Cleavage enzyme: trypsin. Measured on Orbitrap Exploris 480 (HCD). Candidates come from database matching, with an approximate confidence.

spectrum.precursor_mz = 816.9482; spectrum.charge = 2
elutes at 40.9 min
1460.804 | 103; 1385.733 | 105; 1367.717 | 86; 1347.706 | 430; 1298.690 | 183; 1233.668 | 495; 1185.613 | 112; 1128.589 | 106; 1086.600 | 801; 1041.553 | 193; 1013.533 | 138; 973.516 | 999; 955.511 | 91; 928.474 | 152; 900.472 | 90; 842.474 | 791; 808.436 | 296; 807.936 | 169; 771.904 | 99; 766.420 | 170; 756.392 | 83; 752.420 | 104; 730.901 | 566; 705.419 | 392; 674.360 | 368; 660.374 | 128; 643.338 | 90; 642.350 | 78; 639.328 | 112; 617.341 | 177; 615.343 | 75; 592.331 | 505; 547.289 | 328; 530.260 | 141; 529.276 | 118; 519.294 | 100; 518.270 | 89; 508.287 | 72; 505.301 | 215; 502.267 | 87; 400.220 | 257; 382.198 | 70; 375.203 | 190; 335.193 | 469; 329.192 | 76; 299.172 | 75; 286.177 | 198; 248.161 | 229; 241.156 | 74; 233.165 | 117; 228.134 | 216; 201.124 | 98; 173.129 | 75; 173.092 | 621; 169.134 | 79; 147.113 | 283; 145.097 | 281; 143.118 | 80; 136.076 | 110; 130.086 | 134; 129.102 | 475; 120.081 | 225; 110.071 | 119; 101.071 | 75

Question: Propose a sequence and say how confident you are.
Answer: TALNFLMHLSGISTK
Reliability: high, 99%
Alternative assignments: -

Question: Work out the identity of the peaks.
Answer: 973.516 (y9), 1086.600 (y10), 842.474 (y8), 173.092 (b2), 730.901 (y13++), 592.331 (y6), 1233.668 (y11), 129.102 (y1-H2O), 335.193 (y3), 1347.706 (y12), 705.419 (y7), 674.360 (y12++), 547.289 (b5), 808.436 (precursor-NH3++), 147.113 (y1), 145.097 (a2), 400.220 (b4), 248.161 (y2), 120.081 (F immonium), 228.134 (LN internal), 505.301 (y5), 286.177 (b3), 1041.553 (b9), 375.203 (LNF internal), 1298.690 (b12), 617.341 (y11++), 766.420 (y14++), 807.936 (precursor-H2O++), 928.474 (b8), 530.260 (b5-NH3), 130.086 (y1-NH3), 660.374 (b6), 110.071 (H immonium), 529.276 (b5-H2O), 1185.613 (b11), 1128.589 (b10), 1385.733 (b13), 1460.804 (y13), 519.294 (a5), 201.124 (LS internal), 955.511 (y9-H2O), 900.472 (a8), 1367.717 (b13-H2O), 173.129 (LS-CO internal), 299.172 (ALN internal)

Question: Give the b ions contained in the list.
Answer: b2, b3, b4, b5, b6, b8, b9, b10, b11, b12 and b13.

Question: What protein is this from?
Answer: Nicotinate-nucleotide pyrophosphorylase [carboxylating] (nadC, Q6LYV8, Methanococcus maripaludis), residues 94 to 108.